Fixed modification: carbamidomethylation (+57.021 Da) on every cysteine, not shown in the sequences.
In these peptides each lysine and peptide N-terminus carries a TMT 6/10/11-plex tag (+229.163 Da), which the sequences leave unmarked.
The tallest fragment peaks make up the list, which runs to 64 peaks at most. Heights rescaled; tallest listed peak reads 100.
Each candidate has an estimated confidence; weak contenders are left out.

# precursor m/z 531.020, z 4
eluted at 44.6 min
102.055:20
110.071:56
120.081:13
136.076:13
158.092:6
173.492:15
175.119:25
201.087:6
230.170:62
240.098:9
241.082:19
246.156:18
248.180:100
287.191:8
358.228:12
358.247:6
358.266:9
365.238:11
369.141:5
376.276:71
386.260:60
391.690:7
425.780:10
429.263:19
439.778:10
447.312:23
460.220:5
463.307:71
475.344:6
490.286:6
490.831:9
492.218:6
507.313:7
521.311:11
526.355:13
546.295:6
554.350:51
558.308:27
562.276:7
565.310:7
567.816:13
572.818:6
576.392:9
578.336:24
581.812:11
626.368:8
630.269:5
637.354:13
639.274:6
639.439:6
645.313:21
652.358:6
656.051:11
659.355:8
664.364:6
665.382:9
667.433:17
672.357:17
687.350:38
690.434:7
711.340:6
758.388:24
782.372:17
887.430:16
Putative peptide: GVPALIENDHHM[Oxidation]NCIR
Match confidence: 90%
Modifications: oxidation on M12
Chemical formula: C86[13C]4H146N27[15N]O27S2
Monoisotopic mass: 2120.0458 Da
Matched intensity: 34%
Bond coverage: 7 of 15
Residues whose order the peaks leave open: P3-A4, I6-D9, H10-M12, N13-I15
Ions assigned: 230.170 is intact tag, 386.260 is b2, 110.071 is immonium H, 554.350 is b4, 175.119 is y1, 645.313 is y5-CH4SO, 102.055 is immonium E, 782.372 is y6-CH4SO, 667.433 is b5, 526.355 is a4, 358.266 is a2, 287.191 is b1, 562.276 is y4, 492.218 is y7^2, 158.092 is y1-NH3, 639.439 is a5, 460.220 is y7-CH4SO^2
Likely interfering peptide: QAEEAEEQANTNLSK, 4+, precursor 530.78. Ions: 376.276 is y1, 429.263 is b2, 463.307 is y2, 558.308 is b3, 576.392 is y3, 687.350 is b4, 690.434 is y4, 758.388 is b5, 887.430 is b6

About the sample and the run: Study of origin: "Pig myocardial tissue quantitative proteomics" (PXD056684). Origin (species): Sus scrofa domesticus. Sample conditions: strain: Large White; material: myocardial tissue. Digest: trypsin. Instrument = Orbitrap Fusion; fragmentation = HCD.